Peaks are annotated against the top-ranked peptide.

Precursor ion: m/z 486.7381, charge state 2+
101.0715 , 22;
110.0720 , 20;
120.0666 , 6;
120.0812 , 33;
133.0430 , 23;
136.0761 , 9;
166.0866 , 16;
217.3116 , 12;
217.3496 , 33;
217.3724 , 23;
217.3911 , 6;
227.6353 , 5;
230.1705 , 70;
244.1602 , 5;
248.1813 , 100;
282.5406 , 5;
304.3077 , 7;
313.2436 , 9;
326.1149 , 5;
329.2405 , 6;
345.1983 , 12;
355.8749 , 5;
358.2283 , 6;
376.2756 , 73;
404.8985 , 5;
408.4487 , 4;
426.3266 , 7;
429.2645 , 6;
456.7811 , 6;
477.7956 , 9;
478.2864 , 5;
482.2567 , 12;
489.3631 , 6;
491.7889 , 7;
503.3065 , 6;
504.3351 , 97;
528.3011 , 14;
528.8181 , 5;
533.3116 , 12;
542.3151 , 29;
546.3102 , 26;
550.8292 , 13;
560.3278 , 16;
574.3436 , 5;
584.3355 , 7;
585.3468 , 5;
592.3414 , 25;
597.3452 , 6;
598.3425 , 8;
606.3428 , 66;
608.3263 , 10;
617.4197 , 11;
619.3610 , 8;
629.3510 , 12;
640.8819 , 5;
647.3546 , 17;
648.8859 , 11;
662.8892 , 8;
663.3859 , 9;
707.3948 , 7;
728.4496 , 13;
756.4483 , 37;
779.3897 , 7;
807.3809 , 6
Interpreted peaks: {"intact tag": 230.1705, "imm F": 120.0812, "b4-H2O": 542.3151, "imm C(cam)": 133.0430, "b5": 647.3546, "b4": 560.3278, "y1": 166.0866, "b5-H2O": 629.3510, "a5": 619.3610, "a6": 779.3897, "b3": 503.3065, "b6": 807.3809, "b1": 329.2405, "y2": 326.1149}
Best match: [+229.1629]-VSSGSC[+57.0215]F
Confidence: low, 55%
Runners-up: none of these - low, 45%

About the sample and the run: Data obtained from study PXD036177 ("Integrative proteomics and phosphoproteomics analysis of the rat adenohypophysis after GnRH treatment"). Sample: Rattus norvegicus. The sample: material: adenohypophysis; multiplexed conditions: negative control and GnRH (gonadorelin) treated. For digestion, trypsin was used. Data were collected with HCD fragmentation on Q Exactive HF.